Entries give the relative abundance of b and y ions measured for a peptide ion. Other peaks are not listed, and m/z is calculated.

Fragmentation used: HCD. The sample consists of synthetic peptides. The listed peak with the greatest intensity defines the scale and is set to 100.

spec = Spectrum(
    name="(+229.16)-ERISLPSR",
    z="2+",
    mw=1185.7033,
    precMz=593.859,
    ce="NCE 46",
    peaks={175.12: (100, "y1"), 262.15: (5, "y2"), 358.22: (12, "b4++"), 359.21: (30, "b1"), 414.76: (11, "b5++"), 463.29: (3, "b6++"), 472.29: (9, "y4"), 506.80: (5, "b7++"), 515.31: (12, "b2"), 559.32: (17, "y5"), 672.40: (19, "y6"), 715.43: (10, "b4"), 828.51: (6, "b5")}
)

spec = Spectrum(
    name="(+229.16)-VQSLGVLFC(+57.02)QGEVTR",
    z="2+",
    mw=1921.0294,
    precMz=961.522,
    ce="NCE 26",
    peaks={175.12: (37, "y1"), 276.17: (9, "y2"), 329.24: (100, "b1"), 375.24: (25, "y3"), 457.30: (60, "b2"), 504.28: (3, "y4"), 544.33: (35, "b3"), 561.30: (16, "y5"), 657.41: (65, "b4"), 689.36: (10, "y6"), 714.43: (28, "b5"), 797.41: (7, "y14++"), 813.50: (62, "b6"), 849.39: (24, "y7"), 926.59: (58, "b7"), 996.46: (36, "y8"), 1073.66: (32, "b8"), 1109.54: (53, "y9"), 1208.61: (13, "y10"), 1233.69: (13, "b9"), 1265.63: (74, "y11"), 1361.74: (9, "b10"), 1378.71: (26, "y12"), 1418.77: (4, "b11"), 1465.75: (39, "y13"), 1547.81: (16, "b12"), 1593.81: (54, "y14"), 1646.88: (6, "b13"), 1747.93: (7, "b14")}
)

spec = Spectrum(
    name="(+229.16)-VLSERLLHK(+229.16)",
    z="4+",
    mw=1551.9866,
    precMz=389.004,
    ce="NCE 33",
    peaks={257.17: (26, "y2++"), 299.21: (3, "y5+++"), 313.71: (2, "y3++"), 329.24: (28, "b1"), 370.26: (2, "y4++"), 371.23: (2, "y7+++"), 376.28: (100, "y1"), 393.25: (5, "b8+++"), 407.75: (65, "b5++"), 442.32: (11, "b2"), 448.31: (4, "y5++"), 464.29: (40, "b6++"), 512.83: (7, "y6++"), 513.33: (21, "y2"), 520.84: (79, "b7++"), 529.35: (4, "b3"), 556.34: (22, "y7++"), 589.37: (3, "b8++"), 612.88: (16, "y8++"), 626.42: (2, "y3"), 658.40: (4, "b4")}
)

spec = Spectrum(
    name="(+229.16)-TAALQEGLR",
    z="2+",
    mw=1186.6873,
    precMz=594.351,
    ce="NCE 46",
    peaks={175.12: (66, "y1"), 288.20: (4, "y2"), 331.22: (25, "b1"), 345.22: (39, "y3"), 402.26: (42, "b2"), 473.29: (100, "b3"), 586.38: (44, "b4"), 602.33: (4, "y5"), 714.43: (19, "b5"), 786.45: (7, "y7"), 843.48: (7, "b6"), 857.48: (11, "y8"), 900.50: (5, "b7")}
)